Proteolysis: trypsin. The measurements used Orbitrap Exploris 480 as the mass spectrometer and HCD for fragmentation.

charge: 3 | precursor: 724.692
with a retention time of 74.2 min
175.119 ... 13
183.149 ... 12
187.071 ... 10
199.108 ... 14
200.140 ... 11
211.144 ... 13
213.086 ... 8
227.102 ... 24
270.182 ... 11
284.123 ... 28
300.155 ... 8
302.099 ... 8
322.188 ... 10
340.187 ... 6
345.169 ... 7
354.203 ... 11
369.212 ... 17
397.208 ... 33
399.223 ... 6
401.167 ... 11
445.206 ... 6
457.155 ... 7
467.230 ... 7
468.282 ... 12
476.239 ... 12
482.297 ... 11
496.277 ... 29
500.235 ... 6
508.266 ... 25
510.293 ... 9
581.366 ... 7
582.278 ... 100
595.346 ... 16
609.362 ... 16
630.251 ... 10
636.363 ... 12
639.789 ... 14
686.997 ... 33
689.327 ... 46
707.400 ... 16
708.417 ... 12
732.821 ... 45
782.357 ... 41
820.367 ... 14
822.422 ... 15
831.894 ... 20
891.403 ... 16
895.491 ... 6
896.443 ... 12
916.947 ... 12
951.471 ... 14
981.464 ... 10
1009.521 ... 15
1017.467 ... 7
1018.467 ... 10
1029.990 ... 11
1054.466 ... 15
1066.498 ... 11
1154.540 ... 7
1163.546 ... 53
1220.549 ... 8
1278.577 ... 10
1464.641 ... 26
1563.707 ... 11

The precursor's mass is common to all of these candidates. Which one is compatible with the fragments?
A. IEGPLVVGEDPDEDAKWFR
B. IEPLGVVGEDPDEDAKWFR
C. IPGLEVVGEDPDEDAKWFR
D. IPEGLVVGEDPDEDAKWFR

It is D, IPEGLVVGEDPDEDAKWFR. The b and y ions that match come to 26 for A, 26 for B, 26 for C and 28 for D.

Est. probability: 0.99
Identified fragments:
582.278: y9^2+
1163.546: y9
732.821: y12^2+
782.357: y13^2+
397.208: b4
686.997: y18^3+
496.277: int PEGLV
284.123: int PEG
1464.641: y12
508.266: y3
227.102: int PE
831.894: y14^2+
369.212: a4
609.362: b6
595.346: int PEGLVV
707.400: y5
1009.521: b10
822.422: y6
199.108: int PE-CO
951.471: y7
639.789: y10^2+
175.119: y1
211.144: b2
476.239: y7^2+
183.149: a2
636.363: y4
916.947: y16^2+
1563.707: y13
482.297: a5
200.140: int AK
401.167: int VGED
270.182: int GLV
354.203: y5^2+
1066.498: y8
1029.990: y18^2+
1278.577: y10
187.071: int EG
981.464: y17^2+
322.188: y2
510.293: b5
213.086: int DP
300.155: int EGL
302.099: int GED
467.230: y7-H2O^2+
457.155: int EDPD
581.366: a6
399.223: int EGLV
340.187: b3